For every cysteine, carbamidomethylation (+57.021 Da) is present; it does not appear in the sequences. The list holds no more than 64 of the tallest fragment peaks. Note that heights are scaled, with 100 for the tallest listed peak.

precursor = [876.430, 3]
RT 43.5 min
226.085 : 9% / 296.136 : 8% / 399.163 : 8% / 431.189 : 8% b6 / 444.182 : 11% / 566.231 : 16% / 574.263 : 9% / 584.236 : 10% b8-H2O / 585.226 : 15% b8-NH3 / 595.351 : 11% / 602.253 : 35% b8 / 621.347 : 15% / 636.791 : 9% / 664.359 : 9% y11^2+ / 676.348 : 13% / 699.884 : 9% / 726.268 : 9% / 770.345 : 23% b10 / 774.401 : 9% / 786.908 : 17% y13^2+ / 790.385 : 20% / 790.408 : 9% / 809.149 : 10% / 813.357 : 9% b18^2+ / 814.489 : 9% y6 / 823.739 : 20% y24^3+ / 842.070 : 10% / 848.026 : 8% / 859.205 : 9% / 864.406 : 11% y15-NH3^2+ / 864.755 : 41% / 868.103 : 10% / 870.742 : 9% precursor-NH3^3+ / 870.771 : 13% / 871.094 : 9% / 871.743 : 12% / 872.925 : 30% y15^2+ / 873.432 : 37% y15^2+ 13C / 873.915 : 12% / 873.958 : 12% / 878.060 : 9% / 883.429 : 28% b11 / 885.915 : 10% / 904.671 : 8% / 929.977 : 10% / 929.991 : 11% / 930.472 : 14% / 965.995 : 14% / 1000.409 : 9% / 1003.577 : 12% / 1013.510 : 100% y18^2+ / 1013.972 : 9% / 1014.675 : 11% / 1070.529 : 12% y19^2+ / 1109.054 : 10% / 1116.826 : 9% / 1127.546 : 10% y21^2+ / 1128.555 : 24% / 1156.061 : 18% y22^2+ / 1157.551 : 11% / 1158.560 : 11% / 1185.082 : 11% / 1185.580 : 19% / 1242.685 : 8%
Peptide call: ASTGGGGNPAIGDNMSTHTSHYILIR 90%
Modified residues: none; Molecular formula: C110H175N35O38S; Calculated monoisotopic mass: 2626.2558 Da; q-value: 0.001; Order not shown by the fragments: A1-S2, T3-G4, P9-A10, G12-D13, N14-M15, S16-H18, T19-S20, H21-R26

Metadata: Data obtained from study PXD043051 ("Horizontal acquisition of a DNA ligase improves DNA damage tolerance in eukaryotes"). Taxonomy: Adineta vaga. Experimental condition: material: whole animal soluble protein extract. The sample was digested using trypsin. Spectra from timsTOF Pro.